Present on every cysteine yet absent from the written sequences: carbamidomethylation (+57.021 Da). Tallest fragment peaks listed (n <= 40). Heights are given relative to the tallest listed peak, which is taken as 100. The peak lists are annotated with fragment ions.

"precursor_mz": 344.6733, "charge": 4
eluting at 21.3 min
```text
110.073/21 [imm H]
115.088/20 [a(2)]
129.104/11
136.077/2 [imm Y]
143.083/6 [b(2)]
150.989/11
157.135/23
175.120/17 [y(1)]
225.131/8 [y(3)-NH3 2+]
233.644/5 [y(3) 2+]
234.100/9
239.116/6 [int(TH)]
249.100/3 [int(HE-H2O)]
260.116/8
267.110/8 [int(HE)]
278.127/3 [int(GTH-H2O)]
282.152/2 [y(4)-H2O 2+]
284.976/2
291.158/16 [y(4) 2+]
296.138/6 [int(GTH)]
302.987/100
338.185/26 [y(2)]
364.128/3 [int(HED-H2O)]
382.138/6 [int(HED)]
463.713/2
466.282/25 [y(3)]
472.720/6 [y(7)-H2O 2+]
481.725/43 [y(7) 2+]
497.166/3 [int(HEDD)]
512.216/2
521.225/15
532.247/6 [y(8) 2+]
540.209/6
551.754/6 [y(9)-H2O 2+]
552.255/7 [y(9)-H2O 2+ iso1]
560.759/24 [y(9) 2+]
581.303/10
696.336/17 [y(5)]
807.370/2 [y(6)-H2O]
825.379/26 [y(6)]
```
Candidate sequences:
* AAIGTHEDDKYR | 0.99
Modified residues: none
Cleavages seen: 10 of 11
Source protein: Inosine-5'-monophosphate dehydrogenase 2 (IMPDH2, P12268)
Position in protein: 248-259
Observed mass: 1374.664 Da

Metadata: Sample organism: Homo sapiens. Peptide fragmentation: HCD.